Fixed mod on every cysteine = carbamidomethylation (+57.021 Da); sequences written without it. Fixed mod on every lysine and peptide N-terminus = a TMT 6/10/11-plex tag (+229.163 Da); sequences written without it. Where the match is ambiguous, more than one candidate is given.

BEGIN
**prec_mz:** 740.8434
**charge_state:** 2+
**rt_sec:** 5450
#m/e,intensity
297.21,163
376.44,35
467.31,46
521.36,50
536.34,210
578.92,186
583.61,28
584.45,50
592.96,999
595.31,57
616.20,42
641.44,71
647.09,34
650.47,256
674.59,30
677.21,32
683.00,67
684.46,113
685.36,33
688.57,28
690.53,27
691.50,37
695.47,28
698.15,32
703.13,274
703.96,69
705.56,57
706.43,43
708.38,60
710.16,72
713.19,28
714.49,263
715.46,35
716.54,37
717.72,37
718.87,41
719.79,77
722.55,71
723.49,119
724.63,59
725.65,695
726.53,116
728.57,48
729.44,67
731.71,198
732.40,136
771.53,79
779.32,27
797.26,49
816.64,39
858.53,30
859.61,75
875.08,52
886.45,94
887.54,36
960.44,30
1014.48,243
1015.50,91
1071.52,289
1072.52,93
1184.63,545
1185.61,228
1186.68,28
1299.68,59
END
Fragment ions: y2 +DY 297.21; y4 +GI 467.31; y5 +Q 595.31; y8 +YSD 960.44; b2 +YQ 521.36; b3 +Y 684.46; b4 +S 771.53; b5 +D 886.45; b6 +Q 1014.48; b7 +G 1071.52; b8 +I 1184.63; b9 +D 1299.68; y7-H2O 779.32; prec-H2O++ 731.71; b3 isotope 685.36; b5 isotope 887.54; b6 isotope 1015.50; b7 isotope 1072.52; b8 isotope 1185.61
Suggested sequence: YQYSDQGIDY, probability 99%
Modifications: only the fixed ones | Intensity explained: 34% | Bonds covered: 8 of 9 | Protein match: Calponin-3 (CNN3, Q15417) | Order not fixed by the main ion series: Y1-Q2

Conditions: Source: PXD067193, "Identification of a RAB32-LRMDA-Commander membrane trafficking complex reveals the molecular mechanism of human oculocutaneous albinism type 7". The sample was obtained from Homo sapiens. Recorded for this sample: material: GFP-trap pulldown from cultured cells; treatment: GFP-trap pull-down; method: TMT 10plex, high-pH fractionated, SPS-MS3, Proteome Discoverer result file. The protease used was trypsin. The method of fragmentation was CID. Low-resolution MS/MS; allow 0.5 m/z on fragment masses.